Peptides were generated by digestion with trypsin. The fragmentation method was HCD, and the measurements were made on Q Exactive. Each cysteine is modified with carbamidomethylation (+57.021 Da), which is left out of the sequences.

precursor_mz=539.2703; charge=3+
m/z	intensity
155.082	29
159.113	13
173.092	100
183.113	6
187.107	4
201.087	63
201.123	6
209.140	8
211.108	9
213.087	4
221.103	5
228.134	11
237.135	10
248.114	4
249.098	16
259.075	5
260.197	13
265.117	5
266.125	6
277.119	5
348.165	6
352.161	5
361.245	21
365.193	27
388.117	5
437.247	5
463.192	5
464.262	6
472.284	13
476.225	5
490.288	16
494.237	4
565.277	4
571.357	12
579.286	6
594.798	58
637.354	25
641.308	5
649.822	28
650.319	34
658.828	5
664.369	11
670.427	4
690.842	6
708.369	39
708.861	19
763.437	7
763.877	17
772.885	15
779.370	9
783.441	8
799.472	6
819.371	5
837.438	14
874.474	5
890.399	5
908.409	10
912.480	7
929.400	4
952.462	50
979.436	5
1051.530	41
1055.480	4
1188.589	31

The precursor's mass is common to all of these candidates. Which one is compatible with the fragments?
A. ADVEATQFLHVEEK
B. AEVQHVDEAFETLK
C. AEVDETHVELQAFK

(B)
Count of matched b and y ions: 1 for A, 16 for B and 5 for C.

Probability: 99%
Marked peaks:
- a(2), 173.092
- b(2), 201.087
- VQ internal, 228.134
- y(4)-NH3^2, 237.135
- y(2), 260.197
- QH internal, 266.125
- FE internal, 277.119
- HVD internal, 352.161
- y(3), 361.245
- VQH internal, 365.193
- VQHV internal, 464.262
- y(4), 490.288
- EVQH internal, 494.237
- b(5), 565.277
- y(10)^2, 594.798
- y(5), 637.354
- y(11)-H2O^2, 649.822
- y(11)-NH3^2, 650.319
- y(11)^2, 658.828
- y(12)^2, 708.369
- y(13)-H2O^2, 763.877
- y(13)^2, 772.885
- b(7), 779.370
- y(7), 837.438
- b(8)-H2O, 890.399
- b(8), 908.409
- y(8), 952.462
- y(9), 1051.530
- y(10), 1188.589